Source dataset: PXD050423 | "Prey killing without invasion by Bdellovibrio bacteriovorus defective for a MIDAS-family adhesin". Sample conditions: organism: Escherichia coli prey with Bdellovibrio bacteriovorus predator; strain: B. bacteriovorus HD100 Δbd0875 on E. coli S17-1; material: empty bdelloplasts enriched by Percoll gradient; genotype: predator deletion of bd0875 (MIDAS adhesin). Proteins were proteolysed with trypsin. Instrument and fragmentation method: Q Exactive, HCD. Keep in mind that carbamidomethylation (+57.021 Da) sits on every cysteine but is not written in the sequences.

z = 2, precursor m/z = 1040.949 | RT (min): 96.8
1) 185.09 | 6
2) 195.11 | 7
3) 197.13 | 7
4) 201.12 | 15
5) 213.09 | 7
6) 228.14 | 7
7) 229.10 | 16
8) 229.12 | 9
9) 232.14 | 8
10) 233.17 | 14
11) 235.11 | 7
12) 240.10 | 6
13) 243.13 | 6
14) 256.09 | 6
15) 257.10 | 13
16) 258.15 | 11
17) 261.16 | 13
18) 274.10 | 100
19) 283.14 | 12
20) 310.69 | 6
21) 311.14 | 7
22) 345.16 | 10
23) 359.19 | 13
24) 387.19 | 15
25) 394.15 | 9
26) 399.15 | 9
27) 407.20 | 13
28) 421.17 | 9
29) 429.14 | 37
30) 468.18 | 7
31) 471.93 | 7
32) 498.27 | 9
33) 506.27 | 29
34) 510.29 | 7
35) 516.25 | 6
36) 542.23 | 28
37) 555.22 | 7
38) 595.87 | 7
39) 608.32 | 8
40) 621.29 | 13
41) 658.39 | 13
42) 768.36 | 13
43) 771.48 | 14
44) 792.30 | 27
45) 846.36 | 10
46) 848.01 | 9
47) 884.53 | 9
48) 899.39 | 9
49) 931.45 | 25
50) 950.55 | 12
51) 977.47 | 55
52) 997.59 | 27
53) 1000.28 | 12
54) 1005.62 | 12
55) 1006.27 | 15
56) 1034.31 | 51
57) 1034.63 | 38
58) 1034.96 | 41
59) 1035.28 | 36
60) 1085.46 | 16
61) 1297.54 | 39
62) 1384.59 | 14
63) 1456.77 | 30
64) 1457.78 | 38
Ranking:
#1 SADLFYSPDGEMFDVMEK (confident, 99%)
PTMs: none
Share of listed intensity explained: 28%
Cleavages seen: 10 of 17
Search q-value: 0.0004
Neutral mass: 2079.883 Da
Annotated peaks: 256.09 is b3-H2O | 258.15 is y2-H2O | 274.10 is b3 | 359.19 is a4 | 387.19 is b4 | 399.15 is internal PDGE | 407.20 is y3 | 506.27 is y4 | 516.25 is b5-H2O | 621.29 is y5 | 768.36 is y6 | 899.39 is y7 | 1085.46 is y9 | 1297.54 is y11 | 1384.59 is y12